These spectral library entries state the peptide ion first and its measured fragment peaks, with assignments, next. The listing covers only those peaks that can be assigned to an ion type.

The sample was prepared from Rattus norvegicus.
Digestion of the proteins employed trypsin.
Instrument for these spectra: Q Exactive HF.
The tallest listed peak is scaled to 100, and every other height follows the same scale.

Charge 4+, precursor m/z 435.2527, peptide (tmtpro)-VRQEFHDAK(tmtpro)
110.071(100) [imm H]
120.081(12) [imm F]
253.093(5) [HD internal]
305.214(12) [tag ion]
404.283(4) [b1]
451.320(41) [y1]
522.357(28) [y2]
560.384(5) [b2]
637.384(21) [y3]
688.442(3) [b3]
774.443(5) [y4]
789.490(15) [a4]
817.485(72) [b4]
936.558(41) [a5]
964.553(72) [b5]
1073.617(50) [a6]
1101.612(24) [b6]
1188.644(3) [a7]
1216.639(58) [b7]
1287.677(9) [b8]
1737.988(9) [p]
Certainty: 99%

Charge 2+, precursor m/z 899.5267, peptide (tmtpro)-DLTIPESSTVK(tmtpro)
305.214(7) [tag ion]
420.241(19) [b1]
451.319(28) [y1]
505.330(2) [a2]
533.325(11) [b2]
550.388(9) [y2]
606.377(3) [a3]
616.362(9) [b3-H2O]
634.372(43) [b3]
651.436(7) [y3]
719.461(11) [a4]
729.446(14) [b4-H2O]
738.467(6) [y4]
747.457(45) [b4]
825.499(11) [y5]
954.541(3) [y6]
973.552(5) [b6]
1033.586(5) [y7-H2O]
1051.594(84) [y7]
1060.584(2) [b7]
1147.618(3) [b8]
1164.679(6) [y8]
1230.655(3) [b9-H2O]
1248.666(5) [b9]
1265.727(5) [y9]
1329.722(3) [b10-H2O]
1347.733(6) [b10]
1378.813(5) [y10]
1798.044(100) [p]
Certainty: 99%